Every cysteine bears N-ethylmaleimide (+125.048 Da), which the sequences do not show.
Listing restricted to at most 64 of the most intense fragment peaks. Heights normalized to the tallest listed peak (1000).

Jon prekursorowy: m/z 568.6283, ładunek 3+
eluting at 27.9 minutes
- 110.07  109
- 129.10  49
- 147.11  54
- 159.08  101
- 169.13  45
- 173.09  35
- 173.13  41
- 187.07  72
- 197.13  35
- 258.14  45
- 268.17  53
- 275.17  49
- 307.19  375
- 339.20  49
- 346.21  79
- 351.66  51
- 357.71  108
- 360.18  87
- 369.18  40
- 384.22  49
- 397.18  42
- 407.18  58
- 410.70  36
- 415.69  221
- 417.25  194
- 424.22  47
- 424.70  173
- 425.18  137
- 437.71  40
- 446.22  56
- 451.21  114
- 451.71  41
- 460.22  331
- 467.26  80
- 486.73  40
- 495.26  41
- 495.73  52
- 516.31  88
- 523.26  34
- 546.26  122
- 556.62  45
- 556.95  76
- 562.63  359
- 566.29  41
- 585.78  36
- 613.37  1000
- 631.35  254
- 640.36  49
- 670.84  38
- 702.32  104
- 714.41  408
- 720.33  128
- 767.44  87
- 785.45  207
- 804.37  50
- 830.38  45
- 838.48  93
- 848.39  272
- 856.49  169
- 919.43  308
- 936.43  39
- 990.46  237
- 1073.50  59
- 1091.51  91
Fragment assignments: 147.11 y1, 275.17 y2, 346.21 y3, 417.25 y4, 516.31 y5, 613.37 y6, 307.19 y6(2+), 714.41 y7, 357.71 y7(2+), 785.45 y8, 856.49 y9, 640.36 y13(2+), 187.07 b2, 425.18 b4, 720.33 b7, 848.39 b8, 424.70 b8(2+), 919.43 b9, 460.22 b9(2+), 990.46 b10, 495.73 b10(2+), 1091.51 b11, 546.26 b11(2+), 129.10 y1-H2O, 258.14 y2-NH3, 767.44 y8-H2O, 384.22 y8-H2O(2+), 838.48 y9-H2O, 631.35 y13-H2O(2+), 702.32 b7-H2O, 351.66 b7-H2O(2+), 830.38 b8-H2O, 415.69 b8-H2O(2+), 451.21 b9-H2O(2+), 451.71 b9-NH3(2+), 486.73 b10-H2O(2+), 1073.50 b11-H2O, 585.78 b12-H2O(2+), 670.84 b14-H2O(2+), 159.08 a2, 397.18 a4, 562.63 precursor-H2O(3+), 169.13 int. PV-CO, 173.09 int. AT, 197.13 int. PV, 268.17 int. PVA, 339.20 int. PVAA, 424.22 int. PPTQ, 467.26 int. PVAAQ, 495.26 int. PPTQA, 566.29 int. PPTQAA, 110.07 immonium H
Suggested sequence: DATHPPTQAATPVAAQK
Confidence: 0.99
Lower-ranked matches: -
Modified residues: none
Monoisotopic mass: 1702.8638 Da
Share of listed intensity explained: 92%
Backbone bonds with an ion: 12 of 16
From protein: BY PROTMAP: gi|472585244|gb|EMS22810.1| peptidase cysteine/serine, trypsin-like protein [Rhodosporidium toruloides NP11] gi|647399986|emb|CDR45032.1| RHTO0S10e04324g1_1 [Rhodosporidium toruloides] (FGENESH: predicted gene_6.228, A0A0K3CG03)
Precursor neutral mass: 1702.863 Da

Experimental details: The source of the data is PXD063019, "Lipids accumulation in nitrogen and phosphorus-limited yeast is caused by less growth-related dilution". Organisms in this study: Yarrowia lipolytica and Rhodotorula toruloides. Conditions of this sample: strain: IFO0880; material: cells; method: label-free data-dependent acquisition, Orbitrap Fusion Lumos. Proteolysis: trypsin. Fragmentation method: HCD.